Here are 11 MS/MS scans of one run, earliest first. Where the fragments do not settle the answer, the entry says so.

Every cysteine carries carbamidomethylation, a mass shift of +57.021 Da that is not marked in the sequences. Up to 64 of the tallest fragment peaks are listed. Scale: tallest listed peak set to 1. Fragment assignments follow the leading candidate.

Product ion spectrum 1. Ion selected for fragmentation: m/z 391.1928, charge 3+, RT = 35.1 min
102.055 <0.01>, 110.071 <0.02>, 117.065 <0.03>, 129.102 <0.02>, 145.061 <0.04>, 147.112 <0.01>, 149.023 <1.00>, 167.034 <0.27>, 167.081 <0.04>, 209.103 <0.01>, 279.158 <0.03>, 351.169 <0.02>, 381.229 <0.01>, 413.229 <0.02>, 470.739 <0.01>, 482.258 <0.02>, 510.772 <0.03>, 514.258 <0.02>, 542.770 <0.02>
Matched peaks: none
Best match: unknown

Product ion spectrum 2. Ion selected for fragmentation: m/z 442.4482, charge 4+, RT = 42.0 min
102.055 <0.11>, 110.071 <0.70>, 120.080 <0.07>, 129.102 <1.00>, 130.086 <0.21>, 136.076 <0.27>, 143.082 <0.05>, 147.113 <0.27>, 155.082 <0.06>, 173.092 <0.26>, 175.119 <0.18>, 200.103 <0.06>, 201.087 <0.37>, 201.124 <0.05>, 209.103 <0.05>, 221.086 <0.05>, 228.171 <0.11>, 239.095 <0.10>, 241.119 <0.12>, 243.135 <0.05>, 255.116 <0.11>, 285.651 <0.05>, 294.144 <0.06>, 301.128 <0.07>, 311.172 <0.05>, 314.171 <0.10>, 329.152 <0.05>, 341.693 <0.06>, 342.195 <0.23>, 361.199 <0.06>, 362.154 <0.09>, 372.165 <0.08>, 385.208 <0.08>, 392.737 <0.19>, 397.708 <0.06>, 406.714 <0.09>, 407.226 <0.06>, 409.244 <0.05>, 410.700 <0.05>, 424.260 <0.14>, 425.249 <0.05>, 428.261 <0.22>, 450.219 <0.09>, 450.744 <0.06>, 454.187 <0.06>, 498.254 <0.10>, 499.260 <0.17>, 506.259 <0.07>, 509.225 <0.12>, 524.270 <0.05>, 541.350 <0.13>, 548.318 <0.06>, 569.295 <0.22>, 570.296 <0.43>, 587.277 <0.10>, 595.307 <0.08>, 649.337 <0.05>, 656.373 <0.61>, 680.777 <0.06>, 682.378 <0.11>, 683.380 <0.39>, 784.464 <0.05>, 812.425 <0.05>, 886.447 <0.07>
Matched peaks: none
Best match: no confident match
Seems to contain ions of: AEIAHWR, charge 2, m/z 441.73; its peaks: y1 175.12; b2 201.09; b3 314.17; y2 361.20; b4 385.21; y3 498.25; y4 569.30; y5 682.38

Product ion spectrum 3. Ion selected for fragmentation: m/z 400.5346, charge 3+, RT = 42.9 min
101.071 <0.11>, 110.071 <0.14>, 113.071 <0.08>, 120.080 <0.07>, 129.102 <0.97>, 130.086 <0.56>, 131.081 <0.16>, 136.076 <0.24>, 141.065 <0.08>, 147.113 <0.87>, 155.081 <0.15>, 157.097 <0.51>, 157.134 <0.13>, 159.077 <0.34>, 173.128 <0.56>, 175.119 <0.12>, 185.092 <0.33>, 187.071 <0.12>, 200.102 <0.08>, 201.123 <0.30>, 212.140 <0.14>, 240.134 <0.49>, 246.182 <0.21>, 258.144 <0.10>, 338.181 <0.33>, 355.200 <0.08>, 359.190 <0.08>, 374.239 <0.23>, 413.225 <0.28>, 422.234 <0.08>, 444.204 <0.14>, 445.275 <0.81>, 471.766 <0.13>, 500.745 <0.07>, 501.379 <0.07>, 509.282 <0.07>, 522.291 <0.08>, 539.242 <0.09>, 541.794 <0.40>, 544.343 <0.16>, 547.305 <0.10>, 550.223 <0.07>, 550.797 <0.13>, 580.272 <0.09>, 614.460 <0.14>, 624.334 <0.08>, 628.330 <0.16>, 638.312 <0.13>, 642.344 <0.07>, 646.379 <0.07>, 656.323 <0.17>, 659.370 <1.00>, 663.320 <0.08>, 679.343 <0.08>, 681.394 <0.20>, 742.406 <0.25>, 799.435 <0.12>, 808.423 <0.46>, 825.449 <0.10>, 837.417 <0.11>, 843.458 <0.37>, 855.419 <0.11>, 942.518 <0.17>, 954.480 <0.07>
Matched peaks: none
Best match: unidentified

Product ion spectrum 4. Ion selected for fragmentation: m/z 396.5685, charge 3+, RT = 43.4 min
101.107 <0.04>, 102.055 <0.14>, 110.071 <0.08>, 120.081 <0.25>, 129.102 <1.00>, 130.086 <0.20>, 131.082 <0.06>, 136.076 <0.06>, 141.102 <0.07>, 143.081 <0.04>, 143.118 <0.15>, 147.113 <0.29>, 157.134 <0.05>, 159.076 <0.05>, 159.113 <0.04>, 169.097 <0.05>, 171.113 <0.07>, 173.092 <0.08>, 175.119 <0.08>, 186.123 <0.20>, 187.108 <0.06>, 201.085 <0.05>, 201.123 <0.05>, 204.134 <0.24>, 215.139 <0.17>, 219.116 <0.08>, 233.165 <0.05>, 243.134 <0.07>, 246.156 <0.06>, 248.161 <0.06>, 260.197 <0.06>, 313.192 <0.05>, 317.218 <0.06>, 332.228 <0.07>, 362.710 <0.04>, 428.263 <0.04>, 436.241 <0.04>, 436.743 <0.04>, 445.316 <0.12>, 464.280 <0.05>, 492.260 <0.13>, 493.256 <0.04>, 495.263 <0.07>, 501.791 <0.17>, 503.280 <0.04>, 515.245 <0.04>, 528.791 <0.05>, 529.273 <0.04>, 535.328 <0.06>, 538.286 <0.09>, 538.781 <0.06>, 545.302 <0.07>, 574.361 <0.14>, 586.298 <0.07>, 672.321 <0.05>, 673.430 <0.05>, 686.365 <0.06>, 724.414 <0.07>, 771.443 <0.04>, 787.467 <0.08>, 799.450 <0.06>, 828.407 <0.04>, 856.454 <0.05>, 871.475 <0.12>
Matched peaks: y1 +K 147.11; y2 +G 204.13; y3 +I 317.22; y3++ 159.11; y4 +F 464.28; y5 +A 535.33; y9++ 501.79; b2 +GK 186.12; b7 724.41; b7++ 362.71; b8 +F 871.48; b8++ 436.24; y1-H2O 129.10; y1-NH3 130.09; y2-NH3 187.11; b2-NH3 169.10; immonium K 101.11; immonium F 120.08; b8++ iso1 436.74
Best match: GKDRPVAFIGK (good)
Probable co-eluting peptide: LEGTNVELGKK, charge 3, m/z 396.56; its peaks: b2 243.13; y3 332.23; y4 445.32; b5 515.25; y7 787.47

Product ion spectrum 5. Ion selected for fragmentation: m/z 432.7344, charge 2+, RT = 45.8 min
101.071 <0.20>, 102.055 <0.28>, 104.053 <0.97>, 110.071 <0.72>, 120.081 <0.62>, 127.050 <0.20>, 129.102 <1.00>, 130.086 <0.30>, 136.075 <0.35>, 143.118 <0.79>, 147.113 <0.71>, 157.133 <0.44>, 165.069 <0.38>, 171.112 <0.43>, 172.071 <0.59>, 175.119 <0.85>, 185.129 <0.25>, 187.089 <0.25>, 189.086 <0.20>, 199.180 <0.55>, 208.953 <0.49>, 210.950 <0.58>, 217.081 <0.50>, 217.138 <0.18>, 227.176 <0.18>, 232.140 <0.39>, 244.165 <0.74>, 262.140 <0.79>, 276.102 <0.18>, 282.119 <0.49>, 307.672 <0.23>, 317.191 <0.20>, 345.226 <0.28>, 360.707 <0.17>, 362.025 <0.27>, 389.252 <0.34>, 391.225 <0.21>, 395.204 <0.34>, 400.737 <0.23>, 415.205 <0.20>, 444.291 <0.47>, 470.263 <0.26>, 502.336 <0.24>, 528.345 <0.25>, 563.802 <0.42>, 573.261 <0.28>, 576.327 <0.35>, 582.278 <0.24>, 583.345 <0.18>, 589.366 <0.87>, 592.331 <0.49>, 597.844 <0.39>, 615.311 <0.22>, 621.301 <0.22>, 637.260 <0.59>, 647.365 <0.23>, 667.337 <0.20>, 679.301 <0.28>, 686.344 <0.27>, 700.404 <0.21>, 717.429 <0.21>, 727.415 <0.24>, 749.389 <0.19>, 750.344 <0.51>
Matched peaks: y1 +R 175.12; y3 +TI 389.25; y4 +I 502.34; y5 +S 589.37; y6 +Q 717.43; b2 +M(+15.99)Q 276.10; y6-NH3 700.40; precursor-CH4SO++ 400.74; immonium Q 101.07; immonium M 104.05
Best match: M(+15.99)QSITIR (good)

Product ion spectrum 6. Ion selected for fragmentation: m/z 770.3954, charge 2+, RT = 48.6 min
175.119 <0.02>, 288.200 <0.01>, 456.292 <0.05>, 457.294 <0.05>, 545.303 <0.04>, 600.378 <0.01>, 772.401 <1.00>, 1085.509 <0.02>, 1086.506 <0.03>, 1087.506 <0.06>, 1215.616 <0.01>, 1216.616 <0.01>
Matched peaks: none
Best match: not identified

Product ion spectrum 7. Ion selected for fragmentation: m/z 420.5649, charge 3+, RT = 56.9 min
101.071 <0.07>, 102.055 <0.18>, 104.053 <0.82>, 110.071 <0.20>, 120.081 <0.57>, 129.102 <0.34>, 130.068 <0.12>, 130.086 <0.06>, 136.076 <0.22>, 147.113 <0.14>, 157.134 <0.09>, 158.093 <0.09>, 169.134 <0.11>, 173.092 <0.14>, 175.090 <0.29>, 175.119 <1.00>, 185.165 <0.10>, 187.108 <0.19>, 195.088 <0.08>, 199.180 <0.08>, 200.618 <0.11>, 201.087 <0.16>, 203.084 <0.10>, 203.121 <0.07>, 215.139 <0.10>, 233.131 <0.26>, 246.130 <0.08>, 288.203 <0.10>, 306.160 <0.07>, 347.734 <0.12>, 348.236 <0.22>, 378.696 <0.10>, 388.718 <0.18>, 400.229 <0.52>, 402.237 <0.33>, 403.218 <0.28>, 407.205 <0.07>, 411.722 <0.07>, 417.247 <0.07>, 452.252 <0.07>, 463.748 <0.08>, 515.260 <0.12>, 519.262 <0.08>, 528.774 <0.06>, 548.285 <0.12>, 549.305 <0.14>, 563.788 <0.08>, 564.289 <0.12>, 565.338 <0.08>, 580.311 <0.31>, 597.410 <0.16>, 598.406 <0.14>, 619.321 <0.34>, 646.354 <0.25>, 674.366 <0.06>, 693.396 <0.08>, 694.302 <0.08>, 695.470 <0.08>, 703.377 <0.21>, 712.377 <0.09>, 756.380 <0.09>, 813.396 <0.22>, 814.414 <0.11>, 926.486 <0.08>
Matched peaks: y1 +R 175.12; y3 +PQ 400.23; y3++ 200.62; y4 +D 515.26; b6 646.35; y1-NH3 158.09; immonium Q 101.07; immonium F 120.08
Best match: KLFAADVDPQR (tentative)

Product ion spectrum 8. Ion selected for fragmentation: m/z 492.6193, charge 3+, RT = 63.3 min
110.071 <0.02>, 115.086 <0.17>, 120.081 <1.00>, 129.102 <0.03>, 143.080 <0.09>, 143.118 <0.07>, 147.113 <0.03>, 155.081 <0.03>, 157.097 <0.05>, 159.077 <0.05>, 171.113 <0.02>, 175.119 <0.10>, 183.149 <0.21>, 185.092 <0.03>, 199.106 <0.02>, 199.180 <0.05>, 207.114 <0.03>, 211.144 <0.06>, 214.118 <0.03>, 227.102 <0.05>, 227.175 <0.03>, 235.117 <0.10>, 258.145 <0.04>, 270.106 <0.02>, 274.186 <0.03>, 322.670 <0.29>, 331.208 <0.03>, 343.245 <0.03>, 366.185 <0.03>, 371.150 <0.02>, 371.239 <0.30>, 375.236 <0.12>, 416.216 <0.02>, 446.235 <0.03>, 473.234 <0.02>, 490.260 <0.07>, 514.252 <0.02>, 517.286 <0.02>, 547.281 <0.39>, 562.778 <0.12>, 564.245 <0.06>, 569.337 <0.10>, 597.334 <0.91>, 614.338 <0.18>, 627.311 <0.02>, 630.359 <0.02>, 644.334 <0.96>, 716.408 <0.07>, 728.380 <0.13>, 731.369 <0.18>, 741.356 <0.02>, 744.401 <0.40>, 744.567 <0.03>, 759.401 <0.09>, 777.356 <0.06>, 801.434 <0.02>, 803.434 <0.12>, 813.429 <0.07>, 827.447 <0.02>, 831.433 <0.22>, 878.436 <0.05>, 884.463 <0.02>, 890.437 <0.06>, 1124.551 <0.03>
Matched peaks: none
Best match: no reliable match
Seems to contain ions of: RTLPEFSPGDTVR, charge 3, m/z 492.26; its peaks: y1 175.12; y2 274.19; b3 371.24; y3 375.24; y4 490.26; y5 547.28; b5 597.33; y6 644.33; y7 731.37; b6 744.40; b7 831.43; y8 878.44

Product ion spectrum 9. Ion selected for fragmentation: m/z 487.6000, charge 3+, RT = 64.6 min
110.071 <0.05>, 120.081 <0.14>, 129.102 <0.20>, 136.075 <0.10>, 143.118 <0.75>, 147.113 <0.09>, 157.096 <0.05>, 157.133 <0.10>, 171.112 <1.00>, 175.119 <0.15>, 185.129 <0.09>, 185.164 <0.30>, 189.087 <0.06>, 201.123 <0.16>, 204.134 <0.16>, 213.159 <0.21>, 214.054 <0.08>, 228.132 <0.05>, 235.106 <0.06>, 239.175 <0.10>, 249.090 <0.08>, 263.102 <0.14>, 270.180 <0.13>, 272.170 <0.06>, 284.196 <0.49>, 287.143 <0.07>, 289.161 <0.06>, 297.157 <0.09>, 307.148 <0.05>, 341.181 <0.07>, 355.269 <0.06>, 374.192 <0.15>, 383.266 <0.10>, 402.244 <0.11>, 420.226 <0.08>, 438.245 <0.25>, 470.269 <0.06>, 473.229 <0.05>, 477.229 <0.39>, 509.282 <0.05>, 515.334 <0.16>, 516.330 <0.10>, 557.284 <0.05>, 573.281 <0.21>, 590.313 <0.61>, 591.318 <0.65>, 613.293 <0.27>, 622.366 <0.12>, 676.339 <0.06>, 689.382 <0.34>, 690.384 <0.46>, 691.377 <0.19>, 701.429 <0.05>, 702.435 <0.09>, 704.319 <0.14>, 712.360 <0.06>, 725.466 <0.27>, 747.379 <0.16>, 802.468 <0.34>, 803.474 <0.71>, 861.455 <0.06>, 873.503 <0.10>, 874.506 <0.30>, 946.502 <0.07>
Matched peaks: none
Best match: no peptide assigned
Seems to contain ions of: VALVLGSEGK, charge 2, m/z 486.79; its peaks: y1 147.11; b2 171.11; y2 204.13; b3 284.20; b4 383.27; y5 477.23; y6 590.31; y7 689.38; y8 802.47; y9 873.50

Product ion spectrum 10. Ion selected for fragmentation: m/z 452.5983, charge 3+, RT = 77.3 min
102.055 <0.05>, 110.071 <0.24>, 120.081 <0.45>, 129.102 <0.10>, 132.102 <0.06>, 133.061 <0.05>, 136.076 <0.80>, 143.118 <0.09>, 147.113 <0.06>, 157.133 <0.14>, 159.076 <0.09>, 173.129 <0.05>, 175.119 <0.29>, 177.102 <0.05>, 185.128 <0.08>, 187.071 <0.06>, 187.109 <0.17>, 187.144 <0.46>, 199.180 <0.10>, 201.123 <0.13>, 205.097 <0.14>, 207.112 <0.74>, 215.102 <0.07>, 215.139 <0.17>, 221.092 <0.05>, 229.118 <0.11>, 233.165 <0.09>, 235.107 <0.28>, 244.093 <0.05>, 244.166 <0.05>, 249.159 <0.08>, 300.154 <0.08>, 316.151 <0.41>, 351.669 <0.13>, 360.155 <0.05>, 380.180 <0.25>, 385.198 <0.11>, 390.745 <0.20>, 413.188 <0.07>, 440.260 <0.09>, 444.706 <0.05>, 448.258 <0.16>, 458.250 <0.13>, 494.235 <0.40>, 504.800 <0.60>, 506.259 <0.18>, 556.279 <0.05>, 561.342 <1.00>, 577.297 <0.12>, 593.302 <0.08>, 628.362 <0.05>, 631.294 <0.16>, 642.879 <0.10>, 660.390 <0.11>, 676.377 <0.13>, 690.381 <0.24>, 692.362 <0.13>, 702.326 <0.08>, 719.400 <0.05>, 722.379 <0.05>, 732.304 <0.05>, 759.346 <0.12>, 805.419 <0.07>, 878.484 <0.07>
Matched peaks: y1 +R 175.12; y4 +PAP 440.26; y7++ +AIR 390.75; y8++ +D 448.26; y9++ +L 504.80; y10++ +I 561.34; y11++ +Y 642.88; b2 +AY 235.11; y8-NH3 878.48; a2 207.11; int LDA 300.15; immonium Y 136.08
Best match: AYILDAIRPAPR (firm)

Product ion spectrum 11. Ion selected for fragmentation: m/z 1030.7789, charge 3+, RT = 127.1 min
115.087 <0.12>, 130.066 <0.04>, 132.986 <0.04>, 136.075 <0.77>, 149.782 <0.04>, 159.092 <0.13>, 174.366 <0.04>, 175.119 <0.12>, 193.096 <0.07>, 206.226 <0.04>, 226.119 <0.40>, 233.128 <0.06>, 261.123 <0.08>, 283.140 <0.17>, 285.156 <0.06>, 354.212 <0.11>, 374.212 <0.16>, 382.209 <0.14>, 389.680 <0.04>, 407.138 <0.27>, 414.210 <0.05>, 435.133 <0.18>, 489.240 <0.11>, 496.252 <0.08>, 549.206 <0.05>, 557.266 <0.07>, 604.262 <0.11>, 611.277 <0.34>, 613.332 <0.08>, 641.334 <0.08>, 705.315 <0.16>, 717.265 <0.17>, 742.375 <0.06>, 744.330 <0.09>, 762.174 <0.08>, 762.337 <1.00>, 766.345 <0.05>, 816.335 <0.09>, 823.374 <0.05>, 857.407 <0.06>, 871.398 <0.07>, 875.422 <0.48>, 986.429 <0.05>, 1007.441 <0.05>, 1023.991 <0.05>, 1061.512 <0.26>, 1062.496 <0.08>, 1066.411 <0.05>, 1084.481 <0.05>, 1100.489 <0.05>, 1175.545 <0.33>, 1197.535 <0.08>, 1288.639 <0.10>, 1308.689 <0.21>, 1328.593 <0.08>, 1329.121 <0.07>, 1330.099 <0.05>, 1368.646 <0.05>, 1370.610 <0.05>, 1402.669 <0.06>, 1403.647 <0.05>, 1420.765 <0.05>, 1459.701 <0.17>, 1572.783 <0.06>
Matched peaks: none
Best match: unidentified

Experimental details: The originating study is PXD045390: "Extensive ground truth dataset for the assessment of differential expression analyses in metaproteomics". Proteolytic enzyme: trypsin. Note that the data were acquired on Orbitrap Exploris 480 with HCD fragmentation.